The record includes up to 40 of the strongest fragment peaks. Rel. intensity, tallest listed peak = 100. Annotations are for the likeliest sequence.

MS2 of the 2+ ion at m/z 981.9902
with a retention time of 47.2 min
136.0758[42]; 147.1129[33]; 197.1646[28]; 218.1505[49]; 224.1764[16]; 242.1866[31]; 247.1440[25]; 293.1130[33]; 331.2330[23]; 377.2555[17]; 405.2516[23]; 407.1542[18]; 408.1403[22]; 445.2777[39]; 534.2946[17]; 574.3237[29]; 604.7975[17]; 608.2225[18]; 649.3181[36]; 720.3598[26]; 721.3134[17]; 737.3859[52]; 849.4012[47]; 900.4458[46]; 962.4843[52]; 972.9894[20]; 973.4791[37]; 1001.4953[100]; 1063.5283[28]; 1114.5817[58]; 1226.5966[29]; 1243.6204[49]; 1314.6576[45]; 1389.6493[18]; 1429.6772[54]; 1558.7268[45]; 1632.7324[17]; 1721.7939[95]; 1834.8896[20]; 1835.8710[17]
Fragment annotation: y1 +K (147.11); y2 +A (218.15); y3 +L (331.23); y4 +N (445.28); y5 +E (574.32); y6 +Y (737.39); y7 +Y (900.45); y8 +T (1001.50); y9 +I (1114.58); y10 +E (1243.62); y11 +A (1314.66); y12 +D (1429.68); y13 +E (1558.73); y14 +Y (1721.79); y15 +I (1834.89); b2 +KI (242.19); b3 +Y (405.25); b4 +E (534.29); b5 +D (649.32); b6 +A (720.36); b7 +E (849.40); b8 +I (962.48); b9 +T (1063.53); b10 +Y (1226.60); b11 +Y (1389.65); b13 +EN (1632.73); b2-H2O (224.18); b10-H2O²⁺ (604.80); a3 (377.26); precursor-H2O²⁺ (972.99); precursor-NH3²⁺ (973.48); internal YE (293.11); internal YEN (407.15); internal YED (408.14); imm Y (136.08)
Sequences that fit:
1. KIYEDAEITYYENLAK (secure)
Modifications: none
Share of listed intensity explained: 92%
Bond coverage: 15 of 15
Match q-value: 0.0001
Protein: Elongation factor 1-delta (PSYICH_LOCUS4409, A0A9P0CMZ4)
Residues: 14-29
Organism: Psylliodes chrysocephalus

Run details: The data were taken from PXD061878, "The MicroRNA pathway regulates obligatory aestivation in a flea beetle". The sample was sourced from Psylliodes chrysocephalus. Sample details: material: whole body, adult females (pool of 4). Digestion enzyme: trypsin. Recorded with HCD fragmentation (instrument: Q Exactive).